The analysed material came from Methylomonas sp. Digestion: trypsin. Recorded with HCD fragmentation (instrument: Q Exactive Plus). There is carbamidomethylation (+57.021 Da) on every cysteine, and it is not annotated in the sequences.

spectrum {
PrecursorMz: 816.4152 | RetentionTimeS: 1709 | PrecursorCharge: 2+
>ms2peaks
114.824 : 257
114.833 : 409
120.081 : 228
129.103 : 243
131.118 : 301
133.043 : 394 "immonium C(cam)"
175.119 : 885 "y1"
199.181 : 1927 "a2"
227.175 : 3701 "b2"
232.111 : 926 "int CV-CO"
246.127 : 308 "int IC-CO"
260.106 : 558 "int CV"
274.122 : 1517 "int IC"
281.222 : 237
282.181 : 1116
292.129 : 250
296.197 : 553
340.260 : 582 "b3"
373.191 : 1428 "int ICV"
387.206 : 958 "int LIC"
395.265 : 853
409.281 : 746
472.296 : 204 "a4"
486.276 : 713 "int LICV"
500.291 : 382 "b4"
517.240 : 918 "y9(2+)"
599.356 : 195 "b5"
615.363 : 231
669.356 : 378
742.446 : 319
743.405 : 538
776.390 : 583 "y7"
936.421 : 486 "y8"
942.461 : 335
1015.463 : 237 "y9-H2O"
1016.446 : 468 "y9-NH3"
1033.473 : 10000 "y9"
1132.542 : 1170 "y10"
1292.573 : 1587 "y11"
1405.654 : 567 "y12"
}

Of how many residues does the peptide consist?
The peptide is 14 residues long.

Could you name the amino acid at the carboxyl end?
R (arginine).

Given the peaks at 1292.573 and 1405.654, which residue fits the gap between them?
Subtraction gives 113.081, which matches the residue mass of leucine or isoleucine (L/I) (113.084).

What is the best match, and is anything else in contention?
{"ILICVPCGSTQVER": "confident"}

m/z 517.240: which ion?
m/z 517.240 is labelled y9(2+), which refers to the last 9 residues (PCGSTQVER), charge 2+.

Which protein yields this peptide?
Cell shape-determining protein MreB (mreB, A0A177MST7, Methylomonas methanica), residues 110 to 123 (not unique: other genes encoding it, 1).